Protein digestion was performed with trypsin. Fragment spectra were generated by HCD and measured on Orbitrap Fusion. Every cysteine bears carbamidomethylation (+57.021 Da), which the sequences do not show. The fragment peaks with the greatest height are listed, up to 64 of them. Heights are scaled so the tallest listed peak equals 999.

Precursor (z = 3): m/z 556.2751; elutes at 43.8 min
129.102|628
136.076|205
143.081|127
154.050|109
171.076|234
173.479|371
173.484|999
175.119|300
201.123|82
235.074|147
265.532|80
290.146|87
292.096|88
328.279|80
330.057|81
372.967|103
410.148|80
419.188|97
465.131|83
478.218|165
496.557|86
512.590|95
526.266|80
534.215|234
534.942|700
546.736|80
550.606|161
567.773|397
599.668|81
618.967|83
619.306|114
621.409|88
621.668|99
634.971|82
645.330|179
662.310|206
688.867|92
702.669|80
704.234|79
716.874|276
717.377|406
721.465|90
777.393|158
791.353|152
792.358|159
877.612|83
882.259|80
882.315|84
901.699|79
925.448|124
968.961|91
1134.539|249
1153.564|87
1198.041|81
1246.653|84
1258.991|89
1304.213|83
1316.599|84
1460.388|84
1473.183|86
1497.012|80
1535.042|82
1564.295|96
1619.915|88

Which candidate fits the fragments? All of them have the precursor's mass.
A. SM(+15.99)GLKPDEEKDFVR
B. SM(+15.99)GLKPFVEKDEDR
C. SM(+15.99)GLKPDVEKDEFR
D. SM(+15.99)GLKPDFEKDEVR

SM(+15.99)GLKPFVEKDEDR, listed as B. Compare the matched b and y ions: 6 for A, 12 for B, 6 for C and 6 for D.

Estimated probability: 99%
Annotation: b2-CH4SO = 171.08, y1 = 175.12, b2 = 235.07, y2 = 290.15, b3 = 292.10, y3 = 419.19, y4 = 534.22, prec-CH4SO+++ = 534.94, y9++ = 567.77, y5 = 662.31, y12++ = 716.87, y12++ M+1 = 717.38, b7 = 777.39, y6 = 791.35, y9 = 1134.54